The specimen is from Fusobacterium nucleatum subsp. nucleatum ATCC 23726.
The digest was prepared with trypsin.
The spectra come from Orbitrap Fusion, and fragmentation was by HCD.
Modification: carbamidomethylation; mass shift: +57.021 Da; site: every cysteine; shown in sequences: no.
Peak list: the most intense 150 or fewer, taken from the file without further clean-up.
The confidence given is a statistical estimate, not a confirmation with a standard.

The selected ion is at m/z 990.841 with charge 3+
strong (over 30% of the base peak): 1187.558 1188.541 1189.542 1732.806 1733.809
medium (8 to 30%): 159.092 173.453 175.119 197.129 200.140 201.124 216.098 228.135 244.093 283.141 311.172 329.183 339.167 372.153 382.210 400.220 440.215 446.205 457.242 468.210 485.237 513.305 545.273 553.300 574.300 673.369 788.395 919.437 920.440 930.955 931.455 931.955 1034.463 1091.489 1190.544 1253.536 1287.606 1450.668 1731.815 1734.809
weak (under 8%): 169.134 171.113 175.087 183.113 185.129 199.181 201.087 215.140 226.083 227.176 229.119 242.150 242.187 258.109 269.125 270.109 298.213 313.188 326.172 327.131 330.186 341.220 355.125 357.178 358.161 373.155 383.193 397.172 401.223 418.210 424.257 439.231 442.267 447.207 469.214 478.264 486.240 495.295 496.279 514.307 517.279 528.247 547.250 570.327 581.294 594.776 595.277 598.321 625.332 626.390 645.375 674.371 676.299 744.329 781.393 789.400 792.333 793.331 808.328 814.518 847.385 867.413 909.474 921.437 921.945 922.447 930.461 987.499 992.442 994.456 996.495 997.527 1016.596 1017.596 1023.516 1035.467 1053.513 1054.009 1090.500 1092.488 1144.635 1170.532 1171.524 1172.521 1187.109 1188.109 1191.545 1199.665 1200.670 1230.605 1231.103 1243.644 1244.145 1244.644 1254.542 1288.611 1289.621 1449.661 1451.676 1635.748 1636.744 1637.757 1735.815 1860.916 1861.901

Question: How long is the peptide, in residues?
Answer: A total of 27 residues.

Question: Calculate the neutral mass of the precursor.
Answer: Evaluating 3 × (m/z − 1.00728) gives 2969.501 Da.

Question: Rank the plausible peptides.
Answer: GAENILSQIAIKPGQYVPGN(+0.98)MYFTTTR
Probability correct: 0.99

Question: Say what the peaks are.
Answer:
| m/z | ion |
|---|---|
| 175.119 | y1 |
| 258.109 | b3 |
| 270.109 | int(PGN(+0.98)) |
| 283.141 | int(PGQ) |
| 298.213 | int(IAI) |
| 311.172 | int(LSQ-H2O) |
| 313.188 | int(QIA) |
| 329.183 | int(LSQ) |
| 330.186 | int(LSQ) M+1 |
| 339.167 | int(ENI-H2O) |
| 341.220 | int(NIL) |
| 355.125 | b4-NH3 |
| 357.178 | int(ENI) |
| 372.153 | b4 |
| 373.155 | b4 M+1 |
| 400.220 | int(SQIA) |
| 401.223 | int(SQIA) M+1 |
| 442.267 | int(ILSQ) |
| 446.205 | int(PGQY) |
| 447.207 | int(PGQY) M+1 |
| 457.242 | a5 |
| 468.210 | b5-NH3 |
| 469.214 | b5-NH3 M+1 |
| 478.264 | y4 |
| 485.237 | b5 |
| 486.240 | b5 M+1 |
| 545.273 | int(PGQYV) |
| 570.327 | a6 |
| 581.294 | b6-NH3 |
| 594.776 | y10^2+ |
| 595.277 | y10^2+ M+1 |
| 598.321 | b6 |
| 625.332 | y5 |
| 788.395 | y6 |
| 789.400 | y6 M+1 |
| 909.474 | b9-NH3 |
| 919.437 | y7 |
| 920.440 | y7 M+1 |
| 921.437 | y7 M+2 |
| 922.447 | y7 M+3 |
| 930.955 | y16^2+ |
| 931.455 | y16^2+ M+1 |
| 931.955 | y16^2+ M+2 |
| 987.499 | y17^2+ |
| 997.527 | b10 |
| 1034.463 | y8 |
| 1035.467 | y8 M+1 |
| 1091.489 | y9 |
| 1092.488 | y9 M+1 |
| 1170.532 | y10-H2O |
| 1187.109 | y21^2+ |
| 1188.541 | y10 |
| 1189.542 | y10 M+1 |
| 1190.544 | y10 M+2 |
| 1191.545 | y10 M+3 |
| 1243.644 | y22^2+ |
| 1244.145 | y22^2+ M+1 |
| 1244.644 | y22^2+ M+2 |
| 1287.606 | y11 |
| 1288.611 | y11 M+1 |
| 1289.621 | y11 M+2 |
| 1450.668 | y12 |
| 1451.676 | y12 M+1 |
| 1635.748 | y14 |
| 1636.744 | y14 M+1 |
| 1637.757 | y14 M+2 |
| 1732.806 | y15 |
| 1733.809 | y15 M+1 |
| 1734.809 | y15 M+2 |
| 1735.815 | y15 M+3 |
| 1860.916 | y16 |

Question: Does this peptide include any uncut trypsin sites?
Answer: The peptide contains none.

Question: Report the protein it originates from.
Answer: Tyrosine phenol-lyase (tpl, Q8RHM6), residues 104 to 130.

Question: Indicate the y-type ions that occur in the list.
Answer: y1, y4, y5, y6, y7, y8, y9, y10, y11, y12, y14, y15, y16, y17, y21 and y22.

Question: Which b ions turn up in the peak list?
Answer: b3, b4, b5, b6 and b10.